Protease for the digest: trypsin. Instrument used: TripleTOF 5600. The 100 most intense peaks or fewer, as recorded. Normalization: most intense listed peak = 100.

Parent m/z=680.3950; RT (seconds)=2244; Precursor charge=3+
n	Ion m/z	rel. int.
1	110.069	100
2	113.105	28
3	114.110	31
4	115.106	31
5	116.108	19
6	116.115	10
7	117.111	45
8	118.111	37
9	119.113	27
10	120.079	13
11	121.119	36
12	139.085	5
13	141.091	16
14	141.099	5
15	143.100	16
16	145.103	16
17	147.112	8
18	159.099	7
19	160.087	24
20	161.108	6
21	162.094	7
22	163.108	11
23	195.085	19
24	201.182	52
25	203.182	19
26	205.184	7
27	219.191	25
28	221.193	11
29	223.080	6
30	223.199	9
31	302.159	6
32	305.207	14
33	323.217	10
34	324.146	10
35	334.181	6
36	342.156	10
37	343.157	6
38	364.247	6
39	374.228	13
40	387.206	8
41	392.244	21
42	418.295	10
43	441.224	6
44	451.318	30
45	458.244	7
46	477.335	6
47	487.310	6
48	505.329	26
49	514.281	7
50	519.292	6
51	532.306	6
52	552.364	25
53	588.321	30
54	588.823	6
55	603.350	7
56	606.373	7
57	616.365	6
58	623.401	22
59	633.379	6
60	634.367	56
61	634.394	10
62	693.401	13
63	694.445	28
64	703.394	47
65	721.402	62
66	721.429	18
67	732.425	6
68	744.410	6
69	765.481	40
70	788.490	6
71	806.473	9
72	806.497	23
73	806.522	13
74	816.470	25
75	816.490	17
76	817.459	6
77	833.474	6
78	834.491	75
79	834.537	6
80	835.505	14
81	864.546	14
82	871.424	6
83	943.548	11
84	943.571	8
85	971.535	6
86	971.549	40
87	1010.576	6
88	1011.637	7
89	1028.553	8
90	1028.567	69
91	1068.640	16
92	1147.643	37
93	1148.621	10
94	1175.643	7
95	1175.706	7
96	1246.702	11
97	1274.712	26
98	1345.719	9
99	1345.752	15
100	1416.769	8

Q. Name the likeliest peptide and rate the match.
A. [+304.2054]-SLESLHGFVAAATK[+304.2054], probability 99%

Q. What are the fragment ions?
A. y1 +K[+304.2054] = 451.318, y2 +T = 552.364, y3 +A = 623.401, y4 +A = 694.445, y5 +A = 765.481, y6 +V = 864.546, y8 +GF = 1068.640, y9(2+) +H = 603.350, b1 +[+304.2054]-S = 392.244, b2 +L = 505.329, b3 +E = 634.367, b4 +S = 721.402, b5 +L = 834.491, b6 +H = 971.549, b7 +G = 1028.567, b8 +F = 1175.643, b8(2+) = 588.321, b9 +V = 1274.712, b10 +A = 1345.752, b11 +A = 1416.769, b12(2+) +A = 744.410, b2-H2O = 487.310, b3-H2O = 616.365, b4-H2O = 703.394, b5-H2O = 816.470, a1 = 364.247, a2 = 477.335, a3 = 606.373, a5 = 806.497, a6 = 943.548, a8 = 1147.643, a9 = 1246.702, internal HGF = 342.156, internal HGFV = 441.224, immonium H = 110.069, tag reporter = 113.105, tag reporter = 114.110, tag reporter = 115.106, tag reporter = 116.108, tag reporter = 116.115, tag reporter = 117.111, tag reporter = 118.111, tag reporter = 119.113, tag reporter = 121.119, b8(2+) 13C = 588.823

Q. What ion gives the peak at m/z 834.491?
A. m/z 834.491 corresponds to b5, i.e. the first 5 residues (SLESL), charge 1+.